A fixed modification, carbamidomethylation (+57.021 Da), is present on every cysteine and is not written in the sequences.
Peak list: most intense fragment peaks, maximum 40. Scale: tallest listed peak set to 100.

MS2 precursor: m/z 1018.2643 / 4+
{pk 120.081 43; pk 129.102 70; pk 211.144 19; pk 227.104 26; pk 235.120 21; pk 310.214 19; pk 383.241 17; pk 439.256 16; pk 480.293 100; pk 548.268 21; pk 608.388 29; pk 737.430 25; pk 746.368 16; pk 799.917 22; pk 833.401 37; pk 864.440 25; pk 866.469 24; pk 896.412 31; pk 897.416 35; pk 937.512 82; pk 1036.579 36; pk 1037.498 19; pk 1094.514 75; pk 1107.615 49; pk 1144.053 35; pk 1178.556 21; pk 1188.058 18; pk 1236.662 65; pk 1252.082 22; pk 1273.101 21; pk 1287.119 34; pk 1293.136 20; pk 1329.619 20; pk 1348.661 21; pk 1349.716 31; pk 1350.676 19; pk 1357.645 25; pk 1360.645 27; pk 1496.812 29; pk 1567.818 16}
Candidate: KSSTGSPTSPLNAEKLESEEDVSQAFLEAVAEEKPHVK selected as M+1
P(correct): 90%
Not ruled out: none close
PTMs: none
Share of listed intensity explained: 74%
Backbone bonds with an ion: 19 of 37
Protein's organism: Homo sapiens
Matched peaks:
m/z 120.081: immonium F
m/z 129.102: y1-H2O
m/z 211.144: PL internal
m/z 235.120: PH internal
m/z 383.241: y3
m/z 480.293: y4
m/z 548.268: b6
m/z 608.388: y5
m/z 737.430: y6
m/z 746.368: b8
m/z 799.917: b16 2+
m/z 833.401: b9
m/z 864.440: b17 2+
m/z 866.469: y7
m/z 937.512: y8
m/z 1036.579: y9
m/z 1094.514: b21 2+
m/z 1107.615: y10
m/z 1144.053: b22 2+
m/z 1178.556: b23-H2O 2+
m/z 1236.662: y11
m/z 1287.119: b25 2+
m/z 1357.645: b14
m/z 1360.645: b26 2+
m/z 1496.812: y13

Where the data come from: Sample: Homo sapiens. Conditions of this sample: clinical group: histologically normal; time: adult; material: urinary bladder; extract: basic reversed-phase peptide fractionation; method: basic reversed-phase fractionation, LTQ Orbitrap Elite; fraction: 06. The proteins underwent trypsin digestion. Spectra were acquired by HCD fragmentation.